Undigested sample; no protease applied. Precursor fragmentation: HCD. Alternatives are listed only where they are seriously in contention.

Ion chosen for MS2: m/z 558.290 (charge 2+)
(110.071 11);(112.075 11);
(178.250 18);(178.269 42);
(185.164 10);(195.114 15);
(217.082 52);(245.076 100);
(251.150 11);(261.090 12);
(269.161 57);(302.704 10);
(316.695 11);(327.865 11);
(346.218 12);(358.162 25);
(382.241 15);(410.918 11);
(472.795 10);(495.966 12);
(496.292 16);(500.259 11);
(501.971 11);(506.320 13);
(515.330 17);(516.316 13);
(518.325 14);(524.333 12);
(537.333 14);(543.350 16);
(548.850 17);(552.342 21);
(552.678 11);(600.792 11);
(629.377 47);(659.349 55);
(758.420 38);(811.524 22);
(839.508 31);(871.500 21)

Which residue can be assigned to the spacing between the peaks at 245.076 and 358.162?
Gap of 113.086 observed, consistent with residue mass 113.084 for leucine or isoleucine (L/I).

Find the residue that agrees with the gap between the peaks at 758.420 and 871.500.
The gap comes to 113.080. The residue that fits is leucine or isoleucine (L/I), residue mass 113.084.

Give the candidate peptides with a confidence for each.
DELVYNIHL
Certainty: high

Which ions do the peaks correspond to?
269.16: y2
382.24: y3
496.29: y4
659.35: y5
758.42: y6
871.50: y7
245.08: b2
358.16: b3
251.15: y2-H2O
217.08: a2
110.07: imm. H

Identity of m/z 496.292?
The signal at m/z 496.292 corresponds to y4, namely the last 4 residues (NIHL), charge 1+.